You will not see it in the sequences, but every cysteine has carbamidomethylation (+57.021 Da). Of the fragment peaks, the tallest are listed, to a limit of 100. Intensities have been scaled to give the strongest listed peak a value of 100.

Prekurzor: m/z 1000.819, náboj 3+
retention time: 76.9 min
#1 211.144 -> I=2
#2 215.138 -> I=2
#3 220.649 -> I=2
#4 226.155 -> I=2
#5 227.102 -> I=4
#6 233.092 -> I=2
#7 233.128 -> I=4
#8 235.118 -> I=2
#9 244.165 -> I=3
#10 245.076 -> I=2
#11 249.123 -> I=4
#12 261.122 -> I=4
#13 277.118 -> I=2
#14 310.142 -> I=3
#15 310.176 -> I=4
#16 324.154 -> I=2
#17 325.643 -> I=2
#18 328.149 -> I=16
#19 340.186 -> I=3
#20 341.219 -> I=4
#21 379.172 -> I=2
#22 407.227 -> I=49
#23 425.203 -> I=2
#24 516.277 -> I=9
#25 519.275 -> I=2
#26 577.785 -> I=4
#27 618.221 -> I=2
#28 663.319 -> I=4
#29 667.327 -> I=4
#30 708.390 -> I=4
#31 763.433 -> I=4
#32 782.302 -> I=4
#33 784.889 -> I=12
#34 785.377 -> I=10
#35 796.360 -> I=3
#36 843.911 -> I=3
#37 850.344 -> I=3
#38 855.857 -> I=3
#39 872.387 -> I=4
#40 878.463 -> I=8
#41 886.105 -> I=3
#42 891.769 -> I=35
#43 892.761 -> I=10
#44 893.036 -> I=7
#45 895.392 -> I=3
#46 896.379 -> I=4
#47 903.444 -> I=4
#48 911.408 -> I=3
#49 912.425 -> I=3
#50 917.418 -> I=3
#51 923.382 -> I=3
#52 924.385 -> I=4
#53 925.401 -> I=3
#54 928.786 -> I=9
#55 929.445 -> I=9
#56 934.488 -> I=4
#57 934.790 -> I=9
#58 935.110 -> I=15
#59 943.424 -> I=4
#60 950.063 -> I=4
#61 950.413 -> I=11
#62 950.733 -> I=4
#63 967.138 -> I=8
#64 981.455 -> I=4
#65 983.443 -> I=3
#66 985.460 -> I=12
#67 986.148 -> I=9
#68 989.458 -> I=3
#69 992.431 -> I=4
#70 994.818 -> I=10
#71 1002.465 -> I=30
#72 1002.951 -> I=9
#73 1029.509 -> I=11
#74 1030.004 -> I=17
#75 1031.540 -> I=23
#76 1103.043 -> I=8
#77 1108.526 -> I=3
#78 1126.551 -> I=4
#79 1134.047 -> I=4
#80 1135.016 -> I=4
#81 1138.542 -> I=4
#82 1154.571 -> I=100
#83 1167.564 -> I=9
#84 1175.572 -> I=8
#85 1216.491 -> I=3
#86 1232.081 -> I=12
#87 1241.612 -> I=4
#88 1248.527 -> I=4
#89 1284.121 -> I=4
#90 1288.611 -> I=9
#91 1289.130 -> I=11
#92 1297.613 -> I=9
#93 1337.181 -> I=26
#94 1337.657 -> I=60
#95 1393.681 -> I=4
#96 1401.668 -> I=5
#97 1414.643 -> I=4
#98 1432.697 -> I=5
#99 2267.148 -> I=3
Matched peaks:
310.14  b3-H2O
310.18  y2
324.15  internal-PEP
328.15  b3
340.19  internal-EPL
407.23  y3
425.20  b4
516.28  y9^2
667.33  b6
708.39  y6
784.89  b13^2
796.36  b7
891.77  y23^3
934.49  y8
934.79  y24^3
967.14  y25^3
985.46  b17^2
994.82  prec-H2O^3
1029.51  y18^2
1030.00  y18^2 isotope
1031.54  y9
1103.04  y19^2
1167.56  y20^2
1232.08  y21^2
1288.61  y22^2
1297.61  b23^2
1401.67  y24^2
1432.70  y13
Possible sequences:
1. TPEPLEEFPKREDQEGSPPETSLPYK (confidence 0.99)
Backbone bonds with an ion: 14 of 25; Source protein: Myb-related protein B (MYBL2, P10244); Protein positions: 266-291; Taxon: Homo sapiens; Observed mass: 2999.435 Da; Order not fixed by the main ion series: P9-D13, Q14-S17, P19-E20, T21-L23, Y25-K26

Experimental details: The sample was obtained from Homo sapiens. Proteins were proteolysed with trypsin. Peptides were fragmented with HCD.